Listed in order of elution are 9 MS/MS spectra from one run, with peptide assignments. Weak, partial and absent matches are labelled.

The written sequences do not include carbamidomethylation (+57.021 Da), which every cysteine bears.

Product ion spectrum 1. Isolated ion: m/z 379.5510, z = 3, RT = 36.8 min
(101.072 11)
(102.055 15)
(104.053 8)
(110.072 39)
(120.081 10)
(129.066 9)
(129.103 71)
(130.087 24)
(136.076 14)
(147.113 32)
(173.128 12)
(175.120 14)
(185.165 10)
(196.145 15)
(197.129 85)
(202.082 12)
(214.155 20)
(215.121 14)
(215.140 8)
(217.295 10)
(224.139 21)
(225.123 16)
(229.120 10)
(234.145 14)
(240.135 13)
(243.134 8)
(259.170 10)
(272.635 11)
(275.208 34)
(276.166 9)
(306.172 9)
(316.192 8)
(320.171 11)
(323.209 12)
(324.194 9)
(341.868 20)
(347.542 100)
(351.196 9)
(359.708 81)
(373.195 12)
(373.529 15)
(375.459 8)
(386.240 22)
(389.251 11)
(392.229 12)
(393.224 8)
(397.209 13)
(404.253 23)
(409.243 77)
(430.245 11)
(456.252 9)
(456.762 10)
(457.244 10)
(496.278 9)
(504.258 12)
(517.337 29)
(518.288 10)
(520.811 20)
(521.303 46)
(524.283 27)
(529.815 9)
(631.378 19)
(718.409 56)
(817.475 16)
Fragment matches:
mz,ion
147.11,y1 +K
718.41,y6
359.71,y6^2+
518.29,b5
631.38,b6 +L
129.10,y1-H2O
130.09,y1-NH3
351.20,y6-NH3^2+
104.05,imm M
120.08,imm F
Best candidate: AIFSVLDLMK
Confidence: tentative, 50%
Close rivals: LYDILEKNK isolated at M+1 (speculative, 30%)
The evidence is split between these peptides.

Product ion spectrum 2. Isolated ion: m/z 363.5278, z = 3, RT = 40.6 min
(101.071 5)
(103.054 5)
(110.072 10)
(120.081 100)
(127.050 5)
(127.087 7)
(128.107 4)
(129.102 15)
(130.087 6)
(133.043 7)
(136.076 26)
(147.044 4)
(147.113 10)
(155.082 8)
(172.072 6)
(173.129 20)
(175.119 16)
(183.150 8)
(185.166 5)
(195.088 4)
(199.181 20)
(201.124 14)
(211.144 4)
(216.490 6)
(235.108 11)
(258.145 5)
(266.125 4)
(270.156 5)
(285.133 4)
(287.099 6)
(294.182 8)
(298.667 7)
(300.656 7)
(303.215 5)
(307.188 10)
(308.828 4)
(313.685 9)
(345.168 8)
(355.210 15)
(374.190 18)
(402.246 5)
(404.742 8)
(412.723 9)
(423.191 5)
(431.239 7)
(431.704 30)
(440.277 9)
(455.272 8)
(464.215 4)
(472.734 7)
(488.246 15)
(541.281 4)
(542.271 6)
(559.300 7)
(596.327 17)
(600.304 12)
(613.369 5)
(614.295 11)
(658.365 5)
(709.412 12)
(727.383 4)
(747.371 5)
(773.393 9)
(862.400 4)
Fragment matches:
mz,ion
175.12,y1 +R
303.22,y2 +K
440.28,y3 +H
600.30,y4 +C
300.66,y4^2+
747.37,y5 +F
374.19,y5^2+
862.40,y6 +D
431.70,y6^2+
488.25,y7^2+ +I
423.19,y6-NH3^2+
199.18,a2
110.07,imm H
120.08,imm F
133.04,imm C(cam)
Best candidate: LIDFCHKR
Confidence: firm, 99%
Matched intensity: 41%
Likely interfering peptide: FGNDVQHFK [z=3] - y1 147.11, y2 294.18, y3 431.24, y4 559.30, y5 658.37, y6 773.39

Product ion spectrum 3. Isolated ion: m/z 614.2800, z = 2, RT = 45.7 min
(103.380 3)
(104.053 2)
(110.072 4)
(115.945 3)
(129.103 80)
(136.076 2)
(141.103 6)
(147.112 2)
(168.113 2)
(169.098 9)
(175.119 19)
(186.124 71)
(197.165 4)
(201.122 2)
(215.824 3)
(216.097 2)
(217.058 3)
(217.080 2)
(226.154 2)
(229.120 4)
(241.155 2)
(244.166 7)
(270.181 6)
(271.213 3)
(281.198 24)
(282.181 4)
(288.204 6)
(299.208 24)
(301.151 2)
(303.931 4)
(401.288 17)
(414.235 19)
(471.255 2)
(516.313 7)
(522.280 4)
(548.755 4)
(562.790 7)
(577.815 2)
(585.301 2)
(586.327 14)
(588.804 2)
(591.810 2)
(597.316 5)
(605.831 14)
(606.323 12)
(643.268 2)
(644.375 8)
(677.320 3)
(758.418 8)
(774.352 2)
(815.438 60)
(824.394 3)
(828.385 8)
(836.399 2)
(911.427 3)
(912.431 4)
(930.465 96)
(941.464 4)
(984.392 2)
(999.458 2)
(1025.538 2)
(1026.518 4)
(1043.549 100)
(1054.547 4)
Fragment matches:
mz,ion
147.11,y1 +K
244.17,y2 +P
836.40,y6
999.46,y7 +Y
548.76,y8^2+ +P
984.39,b7
129.10,y1-H2O
226.15,y2-H2O
104.05,imm M
110.07,imm H
136.08,imm Y
Best candidate: MPYHYYEPK
Confidence: good, 90%
Matched intensity: 15%
Likely interfering peptide: GKLDGNQDLIR [z=2] - y1 175.12, b2 186.12, y2 288.20, b3 299.21, y3 401.29, b4 414.24, b5 471.26, y4 516.31, b6 585.30, y5 644.38, y6 758.42, y7 815.44, b8 828.39, y8 930.47, b9 941.46, y9 1043.55, b10 1054.55

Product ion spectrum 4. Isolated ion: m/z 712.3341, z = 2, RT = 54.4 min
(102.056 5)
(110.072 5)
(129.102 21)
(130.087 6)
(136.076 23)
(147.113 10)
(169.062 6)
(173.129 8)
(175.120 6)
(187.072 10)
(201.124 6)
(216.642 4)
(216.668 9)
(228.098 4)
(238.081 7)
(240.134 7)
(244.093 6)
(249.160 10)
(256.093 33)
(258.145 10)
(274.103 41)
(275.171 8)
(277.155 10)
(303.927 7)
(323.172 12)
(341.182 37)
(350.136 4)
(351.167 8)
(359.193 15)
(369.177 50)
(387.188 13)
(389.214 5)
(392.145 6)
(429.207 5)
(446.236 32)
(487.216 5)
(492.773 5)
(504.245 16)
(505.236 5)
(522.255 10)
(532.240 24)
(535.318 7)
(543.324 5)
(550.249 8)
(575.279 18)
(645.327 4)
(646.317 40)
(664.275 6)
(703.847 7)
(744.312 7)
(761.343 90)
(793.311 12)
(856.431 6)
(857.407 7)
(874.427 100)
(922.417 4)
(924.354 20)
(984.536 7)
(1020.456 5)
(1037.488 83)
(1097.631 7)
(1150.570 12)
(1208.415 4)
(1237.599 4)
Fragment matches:
mz,ion
147.11,y1 +K
275.17,y2 +Q
1037.49,y8
1150.57,y9 +L
1237.60,y10 +S
187.07,b2 +AD
274.10,b3 +S
387.19,b4 +L
1020.46,b9
129.10,y1-H2O
130.09,y1-NH3
258.15,y2-NH3
169.06,b2-H2O
256.09,b3-H2O
369.18,b4-H2O
359.19,a4
392.15,DEF internal
102.06,imm E
Best candidate: ADSLDEFIEEQK
Confidence: firm, 99%
Matched intensity: 35%

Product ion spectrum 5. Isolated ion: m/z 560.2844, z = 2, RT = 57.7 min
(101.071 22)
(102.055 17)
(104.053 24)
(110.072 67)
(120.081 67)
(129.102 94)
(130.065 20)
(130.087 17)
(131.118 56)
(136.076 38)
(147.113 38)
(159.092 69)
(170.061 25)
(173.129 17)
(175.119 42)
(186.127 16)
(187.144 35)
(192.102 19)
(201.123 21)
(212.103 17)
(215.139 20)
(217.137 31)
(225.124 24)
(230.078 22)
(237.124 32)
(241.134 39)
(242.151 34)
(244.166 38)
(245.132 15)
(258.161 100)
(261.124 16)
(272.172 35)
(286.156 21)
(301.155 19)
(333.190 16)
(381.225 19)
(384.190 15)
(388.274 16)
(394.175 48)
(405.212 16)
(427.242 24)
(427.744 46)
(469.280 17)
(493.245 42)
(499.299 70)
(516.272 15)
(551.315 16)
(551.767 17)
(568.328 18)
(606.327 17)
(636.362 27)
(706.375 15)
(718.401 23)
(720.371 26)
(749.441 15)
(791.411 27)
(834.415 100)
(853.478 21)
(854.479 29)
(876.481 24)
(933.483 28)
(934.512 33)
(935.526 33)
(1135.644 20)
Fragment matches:
mz,ion
147.11,y1 +K
394.18,y3 +CS
493.25,y4 +V
606.33,y5 +I
720.37,y6 +N
834.42,y7 +N
933.48,y8 +V
286.16,b2 +WV
129.10,y1-H2O
130.09,y1-NH3
258.16,a2
551.77,precursor-NH3^2+
159.09,imm W
Best candidate: WVNNIVCSK
Confidence: firm, 99%
Matched intensity: 31%

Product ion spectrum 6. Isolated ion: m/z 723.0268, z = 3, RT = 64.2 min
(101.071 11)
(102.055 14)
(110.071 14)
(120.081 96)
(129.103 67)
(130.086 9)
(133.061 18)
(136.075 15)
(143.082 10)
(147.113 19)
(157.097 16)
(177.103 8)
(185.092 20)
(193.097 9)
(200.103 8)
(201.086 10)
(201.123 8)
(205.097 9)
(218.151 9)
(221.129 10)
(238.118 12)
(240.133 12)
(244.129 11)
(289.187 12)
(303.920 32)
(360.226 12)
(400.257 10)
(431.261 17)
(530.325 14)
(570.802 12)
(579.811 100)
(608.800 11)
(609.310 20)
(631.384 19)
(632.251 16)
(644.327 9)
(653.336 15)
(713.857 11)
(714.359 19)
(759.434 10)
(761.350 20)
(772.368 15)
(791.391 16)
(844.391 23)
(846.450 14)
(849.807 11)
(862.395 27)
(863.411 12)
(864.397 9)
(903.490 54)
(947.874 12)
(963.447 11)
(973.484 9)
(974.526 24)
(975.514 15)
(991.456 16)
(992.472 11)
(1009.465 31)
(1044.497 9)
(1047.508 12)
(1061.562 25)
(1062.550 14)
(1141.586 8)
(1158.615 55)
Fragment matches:
mz,ion
147.11,y1 +K
218.15,y2 +A
289.19,y3 +A
360.23,y4 +A
431.26,y5 +A
530.33,y6 +V
631.38,y7 +T
759.43,y8 +Q
903.49,y10 +GS
974.53,y11 +A
1061.56,y12 +S
1158.62,y13 +P
579.81,y13^2+
653.34,y14^2+ +F
761.35,b7
862.40,b8 +T
1009.47,b9 +F
129.10,y1-H2O
130.09,y1-NH3
201.12,y2-NH3
1141.59,y13-NH3
570.80,y13-H2O^2+
844.39,b8-H2O
991.46,b9-H2O
143.08,AA internal
157.10,GV internal
185.09,PS internal
101.07,imm Q
102.06,imm E
120.08,imm F
Best candidate: SMKEEGVTFPSAGSQTVAAAAK
Confidence: firm, 99%
Matched intensity: 64%

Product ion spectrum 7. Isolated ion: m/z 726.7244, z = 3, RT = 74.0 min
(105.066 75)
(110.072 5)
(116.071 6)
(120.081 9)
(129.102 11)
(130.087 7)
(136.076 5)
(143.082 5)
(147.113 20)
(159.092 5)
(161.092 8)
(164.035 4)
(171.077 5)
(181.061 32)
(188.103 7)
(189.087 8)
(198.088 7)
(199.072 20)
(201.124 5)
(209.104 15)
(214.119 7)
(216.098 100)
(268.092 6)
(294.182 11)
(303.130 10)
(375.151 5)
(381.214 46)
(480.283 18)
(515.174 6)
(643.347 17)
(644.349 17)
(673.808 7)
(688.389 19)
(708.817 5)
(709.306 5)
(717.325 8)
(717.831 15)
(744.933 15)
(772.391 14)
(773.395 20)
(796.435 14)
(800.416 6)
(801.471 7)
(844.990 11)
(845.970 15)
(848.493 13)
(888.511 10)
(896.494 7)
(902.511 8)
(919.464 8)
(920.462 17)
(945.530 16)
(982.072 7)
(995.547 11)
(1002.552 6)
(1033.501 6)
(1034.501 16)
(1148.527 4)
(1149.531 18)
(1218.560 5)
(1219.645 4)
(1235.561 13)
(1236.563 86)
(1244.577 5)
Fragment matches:
mz,ion
147.11,y1 +K
800.42,y7
796.44,y13^2+
845.97,y14^2+ +V
902.51,y15^2+ +L
995.55,y17^2+ +GE
189.09,b2 +ST
375.15,b4 +GE
129.10,y1-H2O
130.09,y1-NH3
201.12,y2-NH3
171.08,b2-H2O
161.09,a2
110.07,imm H
159.09,imm W
Best candidate: STGELVVQWHLKPVEQEAK
Confidence: good, 90%
Matched intensity: 14%

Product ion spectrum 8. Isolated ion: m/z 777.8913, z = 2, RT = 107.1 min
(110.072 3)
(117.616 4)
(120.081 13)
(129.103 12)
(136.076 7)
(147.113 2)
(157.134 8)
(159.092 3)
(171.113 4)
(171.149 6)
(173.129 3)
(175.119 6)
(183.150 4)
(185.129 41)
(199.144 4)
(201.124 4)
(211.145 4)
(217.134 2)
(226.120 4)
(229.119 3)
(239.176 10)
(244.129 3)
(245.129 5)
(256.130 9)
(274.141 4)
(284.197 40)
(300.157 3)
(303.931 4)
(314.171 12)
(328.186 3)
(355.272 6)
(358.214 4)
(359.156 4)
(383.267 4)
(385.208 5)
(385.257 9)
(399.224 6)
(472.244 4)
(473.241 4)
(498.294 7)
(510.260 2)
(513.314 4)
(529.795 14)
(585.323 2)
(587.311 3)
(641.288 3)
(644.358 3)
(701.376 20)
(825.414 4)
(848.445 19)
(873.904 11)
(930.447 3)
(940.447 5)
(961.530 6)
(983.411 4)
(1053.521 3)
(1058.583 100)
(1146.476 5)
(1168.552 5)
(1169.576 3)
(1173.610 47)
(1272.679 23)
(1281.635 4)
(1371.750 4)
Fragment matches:
mz,ion
147.11,y1 +K
510.26,y4 +AEY
641.29,y5 +M
825.41,y7 +AL
940.45,y8 +D
1053.52,y9 +L
1168.55,y10 +D
1281.64,y11 +L
274.14,b3 +SSV
129.10,y1-H2O
256.13,b3-H2O
136.08,imm Y
Best candidate: SSVLDLDALMAEYK
Confidence: good, 90%
Matched intensity: 11%
Likely interfering peptide: LAVVDPLFGMQPIR [z=2] - y1 175.12, b2 185.13, b3 284.20, b4 383.27, y3 385.26, b5 498.29, y4 513.31, y6 701.38, y7 848.45, y8 961.53, y9 1058.58, y10 1173.61, y11 1272.68, y12 1371.75

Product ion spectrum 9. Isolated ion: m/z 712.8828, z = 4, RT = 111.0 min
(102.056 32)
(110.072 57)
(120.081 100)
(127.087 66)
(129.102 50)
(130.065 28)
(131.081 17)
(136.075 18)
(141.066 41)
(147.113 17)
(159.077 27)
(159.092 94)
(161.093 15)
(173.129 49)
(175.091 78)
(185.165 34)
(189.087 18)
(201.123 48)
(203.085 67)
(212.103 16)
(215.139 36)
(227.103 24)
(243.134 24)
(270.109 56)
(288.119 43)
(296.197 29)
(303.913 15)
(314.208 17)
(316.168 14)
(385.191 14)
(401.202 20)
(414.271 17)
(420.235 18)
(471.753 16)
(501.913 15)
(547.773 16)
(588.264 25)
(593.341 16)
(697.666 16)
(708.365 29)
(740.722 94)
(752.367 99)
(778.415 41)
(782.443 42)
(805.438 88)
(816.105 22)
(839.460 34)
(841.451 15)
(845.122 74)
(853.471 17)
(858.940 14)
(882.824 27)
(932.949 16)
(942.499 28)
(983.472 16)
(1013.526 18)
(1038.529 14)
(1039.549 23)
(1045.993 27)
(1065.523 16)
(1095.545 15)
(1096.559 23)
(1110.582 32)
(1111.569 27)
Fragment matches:
mz,ion
805.44,y6
942.50,y7 +H
471.75,y7^2+
1013.53,y8 +A
708.37,y18^3+
1110.58,y19^2+ +P
740.72,y19^3+
778.42,y20^3+ +L
816.11,y21^3+ +L
845.12,y22^3+ +S
882.82,y23^3+ +L
203.09,b2 +AM
316.17,b3 +L
385.19,b4-H2O
175.09,a2
131.08,SA-CO internal
141.07,SA-H2O internal
159.08,SA internal
173.13,LS-CO internal
201.12,LS internal
296.20,LSL-H2O internal
314.21,LSL internal
110.07,imm H
120.08,imm F
159.09,imm W
Best candidate: AMLSLLPQDRPSAGWVLAHPLFWSR
Confidence: good, 90%
Matched intensity: 52%

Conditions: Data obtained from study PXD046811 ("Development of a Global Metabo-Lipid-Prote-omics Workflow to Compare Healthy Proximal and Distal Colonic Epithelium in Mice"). Sample source (organism): Mus musculus. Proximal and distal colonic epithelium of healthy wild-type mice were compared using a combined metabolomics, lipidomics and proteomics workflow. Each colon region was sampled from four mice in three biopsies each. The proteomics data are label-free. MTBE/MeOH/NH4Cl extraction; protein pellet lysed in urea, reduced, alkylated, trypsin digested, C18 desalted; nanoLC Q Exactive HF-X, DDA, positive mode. The sample: genotype: wild type; health: healthy. The digesting enzyme was trypsin. Instrument: Q Exactive HF-X (fragmentation by HCD).